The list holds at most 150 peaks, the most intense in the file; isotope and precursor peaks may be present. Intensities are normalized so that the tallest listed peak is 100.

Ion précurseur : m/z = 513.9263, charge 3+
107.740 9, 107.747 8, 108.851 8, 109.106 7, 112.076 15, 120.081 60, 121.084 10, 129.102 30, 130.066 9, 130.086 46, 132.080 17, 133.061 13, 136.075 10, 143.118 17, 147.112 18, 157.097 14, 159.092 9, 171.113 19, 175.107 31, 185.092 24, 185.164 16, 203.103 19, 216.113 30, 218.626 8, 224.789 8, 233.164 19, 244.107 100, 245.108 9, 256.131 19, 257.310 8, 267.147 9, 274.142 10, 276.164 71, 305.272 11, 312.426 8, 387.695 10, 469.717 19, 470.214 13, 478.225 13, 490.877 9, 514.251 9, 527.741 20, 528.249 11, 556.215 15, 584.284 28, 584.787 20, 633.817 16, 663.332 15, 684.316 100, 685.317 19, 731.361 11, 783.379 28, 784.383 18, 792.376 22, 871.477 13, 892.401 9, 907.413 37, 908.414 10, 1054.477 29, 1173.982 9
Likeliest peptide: TTAVLFDEGKSDTR 99%
Mods: none; Theoretical neutral mass: 1538.7577 Da; Precursor mass error: -0.4 ppm; Intensity explained: 38%; Species: Aspergillus brasiliensis
Assignments:
276.164  y2
120.081  immonium F
907.413  y8
175.107  a2
1054.477  y9
584.284  y10++
185.092  b2-H2O
792.376  y7
527.741  y9++
584.787  y10++ M+1
256.131  b3-H2O
203.103  b2
633.817  y11++
663.332  y6
478.225  y4
274.142  b3
121.084  immonium F M+1
387.695  y7-H2O++
908.414  y8 M+1

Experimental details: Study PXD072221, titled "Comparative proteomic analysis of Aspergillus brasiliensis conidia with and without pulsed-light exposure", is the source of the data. Sample species: Aspergillus brasiliensis CBS 101740. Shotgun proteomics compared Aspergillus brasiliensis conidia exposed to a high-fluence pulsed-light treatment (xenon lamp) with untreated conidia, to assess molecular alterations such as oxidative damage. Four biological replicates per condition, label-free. Sample conditions: strain: CBS 101740; material: conidia; treatment: untreated control; dose: 0 J/cm2. The proteins had been digested by trypsin. Instrument of acquisition: Q Exactive HF.